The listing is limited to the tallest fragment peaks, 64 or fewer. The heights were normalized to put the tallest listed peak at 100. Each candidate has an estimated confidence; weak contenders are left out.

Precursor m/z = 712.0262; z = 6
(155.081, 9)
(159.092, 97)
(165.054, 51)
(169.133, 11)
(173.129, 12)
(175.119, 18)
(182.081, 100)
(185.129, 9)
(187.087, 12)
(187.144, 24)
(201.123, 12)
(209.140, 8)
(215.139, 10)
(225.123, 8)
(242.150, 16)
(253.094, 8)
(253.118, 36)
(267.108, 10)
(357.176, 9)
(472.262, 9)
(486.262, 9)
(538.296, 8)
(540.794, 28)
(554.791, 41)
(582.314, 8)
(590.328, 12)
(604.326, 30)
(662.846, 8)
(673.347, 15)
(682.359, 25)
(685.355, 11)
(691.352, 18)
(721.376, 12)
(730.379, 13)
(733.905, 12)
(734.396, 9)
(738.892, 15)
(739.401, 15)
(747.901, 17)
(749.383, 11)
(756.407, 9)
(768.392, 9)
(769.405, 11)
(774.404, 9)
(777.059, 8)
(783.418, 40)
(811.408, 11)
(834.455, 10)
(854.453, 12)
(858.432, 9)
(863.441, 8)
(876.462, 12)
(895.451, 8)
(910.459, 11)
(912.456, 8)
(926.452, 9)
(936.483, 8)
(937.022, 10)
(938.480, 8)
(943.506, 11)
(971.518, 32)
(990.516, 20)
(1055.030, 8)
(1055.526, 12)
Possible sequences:
1. IQDAHRLHHVSSLAWLDEHTLVTTSHDASVKEWTIAY | fairly confident
Modifications: none | Chemical formula: C191H288N54O58 | Theoretical neutral mass: 4266.1247 Da | Share of listed intensity explained: 64% | Organism: Equus caballus | Residues the ladder does not order: I1-Q2, A4-R6, L16-D17, T20-V30, K31-I35
Fragment annotation: y1 182.081; y2 253.118; y7 910.459; b2 242.150; b3 357.176; b6 721.376; b7 834.455; b8 971.518; b8++ 486.262; b9++ 554.791; b10++ 604.326; b12++ 691.352; b13++ 747.901; b14++ 783.418; b15++ 876.462; b17++ 990.516; b18++ 1055.030; b19+++ 749.383; y16-H2O++ 895.451; b2-NH3 225.123; b12-H2O++ 682.359; b13-H2O++ 738.892; b14-H2O++ 774.404; internal SL-CO 173.129; internal LA 185.129; internal TL-CO 187.144; internal SL 201.123; internal TL 215.139; internal HD 253.094; internal EH 267.108; immonium W 159.092; b18++ 13C 1055.526

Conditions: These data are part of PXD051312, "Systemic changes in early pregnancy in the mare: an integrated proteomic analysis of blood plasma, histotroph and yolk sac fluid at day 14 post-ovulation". The sample was prepared from Equus caballus. Proteolysis was carried out with trypsin. Peptides were fragmented with HCD.